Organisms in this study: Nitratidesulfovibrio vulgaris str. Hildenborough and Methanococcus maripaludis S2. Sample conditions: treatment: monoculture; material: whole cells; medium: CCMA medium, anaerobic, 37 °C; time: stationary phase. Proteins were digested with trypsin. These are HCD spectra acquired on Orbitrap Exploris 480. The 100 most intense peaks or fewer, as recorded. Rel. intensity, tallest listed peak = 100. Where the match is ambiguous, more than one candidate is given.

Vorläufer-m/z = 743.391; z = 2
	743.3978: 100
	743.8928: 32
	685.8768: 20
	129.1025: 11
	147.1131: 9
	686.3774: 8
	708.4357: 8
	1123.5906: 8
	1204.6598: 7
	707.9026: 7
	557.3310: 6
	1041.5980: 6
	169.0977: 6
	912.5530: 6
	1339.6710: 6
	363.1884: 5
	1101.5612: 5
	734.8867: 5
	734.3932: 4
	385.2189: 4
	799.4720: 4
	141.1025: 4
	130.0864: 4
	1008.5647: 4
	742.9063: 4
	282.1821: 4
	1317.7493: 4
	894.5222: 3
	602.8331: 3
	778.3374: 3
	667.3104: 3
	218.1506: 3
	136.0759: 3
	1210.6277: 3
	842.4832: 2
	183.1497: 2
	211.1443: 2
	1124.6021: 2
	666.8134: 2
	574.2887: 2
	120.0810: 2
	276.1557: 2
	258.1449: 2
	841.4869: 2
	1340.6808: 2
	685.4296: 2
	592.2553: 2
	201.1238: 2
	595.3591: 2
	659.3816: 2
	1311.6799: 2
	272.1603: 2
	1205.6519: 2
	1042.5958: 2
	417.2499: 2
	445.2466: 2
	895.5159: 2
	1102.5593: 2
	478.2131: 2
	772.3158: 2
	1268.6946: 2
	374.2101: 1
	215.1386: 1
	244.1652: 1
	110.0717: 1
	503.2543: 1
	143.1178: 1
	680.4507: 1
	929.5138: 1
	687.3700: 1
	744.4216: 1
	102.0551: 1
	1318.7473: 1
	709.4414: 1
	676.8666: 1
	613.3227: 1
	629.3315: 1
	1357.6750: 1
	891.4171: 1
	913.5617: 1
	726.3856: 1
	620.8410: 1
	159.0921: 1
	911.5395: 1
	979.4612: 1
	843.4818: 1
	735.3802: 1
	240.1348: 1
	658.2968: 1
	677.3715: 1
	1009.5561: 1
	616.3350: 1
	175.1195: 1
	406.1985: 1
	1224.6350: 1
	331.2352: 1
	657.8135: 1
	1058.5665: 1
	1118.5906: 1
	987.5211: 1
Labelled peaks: 147.1131 -> y1, 276.1557 -> y2, 363.1884 -> y3, 478.2131 -> y4, 592.2553 -> y5, 778.3374 -> y6, 891.4171 -> y7, 1101.5612 -> y9, 629.3315 -> y10^2, 685.8768 -> y11^2, 385.2189 -> b3, 595.3591 -> b5, 708.4357 -> b6, 894.5222 -> b7, 1008.5647 -> b8, 1123.5906 -> b9, 1210.6277 -> b10, 1339.6710 -> b11, 129.1025 -> y1-H2O, 130.0864 -> y1-NH3, 258.1449 -> y2-H2O, 676.8666 -> y11-H2O^2, 201.1238 -> a2, 680.4507 -> a6, 1311.6799 -> a11, 183.1497 -> int. PI-CO, 211.1443 -> int. PI, 102.0551 -> imm. E, 159.0921 -> imm. W, 677.3715 -> y11-H2O^2 M+1, 686.3774 -> y11^2 M+1, 709.4414 -> b6 M+1, 1102.5593 -> y9 M+1, 1124.6021 -> b9 M+1, 1340.6808 -> b11 M+1
Candidates:
* DLRPIIWNDSEK, probability 99%
Modified residues: none; Chemical formula: C66H104N18O21; Monoisotopic mass: 1484.7623 Da; Explained intensity: 33%; Bonds covered: 10 of 11; Taxon: Methanococcus maripaludis; Measured neutral mass: 1484.767 Da; Stretches of unproven order: P4-I5